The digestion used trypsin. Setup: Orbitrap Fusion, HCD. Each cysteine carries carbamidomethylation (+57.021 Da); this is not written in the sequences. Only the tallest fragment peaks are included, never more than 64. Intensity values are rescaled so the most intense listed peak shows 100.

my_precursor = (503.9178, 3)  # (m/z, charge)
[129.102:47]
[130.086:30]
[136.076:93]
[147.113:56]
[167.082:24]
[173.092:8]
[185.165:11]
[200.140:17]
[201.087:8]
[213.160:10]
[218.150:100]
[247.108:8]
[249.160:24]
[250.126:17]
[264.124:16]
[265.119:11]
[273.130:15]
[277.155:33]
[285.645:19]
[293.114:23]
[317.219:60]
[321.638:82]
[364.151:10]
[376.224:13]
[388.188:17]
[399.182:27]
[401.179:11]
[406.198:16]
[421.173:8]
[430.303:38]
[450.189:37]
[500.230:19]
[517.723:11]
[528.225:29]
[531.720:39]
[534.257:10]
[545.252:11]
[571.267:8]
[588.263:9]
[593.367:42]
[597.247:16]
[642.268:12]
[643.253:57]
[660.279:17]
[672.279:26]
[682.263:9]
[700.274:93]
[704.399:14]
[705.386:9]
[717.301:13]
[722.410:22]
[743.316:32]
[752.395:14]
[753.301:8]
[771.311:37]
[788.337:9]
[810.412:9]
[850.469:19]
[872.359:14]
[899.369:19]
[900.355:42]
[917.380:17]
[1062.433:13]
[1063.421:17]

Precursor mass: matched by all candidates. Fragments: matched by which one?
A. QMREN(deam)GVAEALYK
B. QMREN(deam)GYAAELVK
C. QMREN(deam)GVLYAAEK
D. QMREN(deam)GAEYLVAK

Choose D, QMREN(deam)GAEYLVAK. Per candidate, the matched b and y ions number 6 for A, 6 for B, 6 for C and 13 for D.

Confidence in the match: 0.99
Fragment ions: 129.102 [y1-H2O] | 130.086 [y1-NH3] | 136.076 [immonium Y] | 147.113 [y1] | 173.092 [int(AE-CO)] | 185.165 [int(LV-CO)] | 200.140 [y2-H2O] | 201.087 [int(AE)] | 213.160 [int(LV)] | 218.150 [y2] | 249.160 [int(YL-CO)] | 264.124 [b4-H2O++] | 265.119 [int(EY-CO)] | 273.130 [b4++] | 277.155 [int(YL)] | 293.114 [int(EY)] | 317.219 [y3] | 321.638 [b5-H2O++] | 364.151 [int(AEY)] | 376.224 [int(YLV)] | 388.188 [int(EYL-H2O)] | 399.182 [b3-NH3] | 401.179 [int(REN(deam))] | 406.198 [int(EYL)] | 421.173 [int(GAEY)] | 430.303 [y4] | 450.189 [b8-H2O++] | 528.225 [b4-NH3] | 531.720 [b9-H2O++] | 545.252 [b4] | 588.263 [b10-H2O++] | 593.367 [y5] | 642.268 [b5-H2O] | 643.253 [b5-NH3] | 660.279 [b5] | 700.274 [b6-NH3] | 704.399 [y6-H2O] | 705.386 [y6-NH3] | 717.301 [b6] | 722.410 [y6] | 771.311 [b7-NH3] | 788.337 [b7] | 850.469 [y8] | 899.369 [b8-H2O] | 900.355 [b8-NH3] | 917.380 [b8] | 1062.433 [b9-H2O] | 1063.421 [b9-NH3]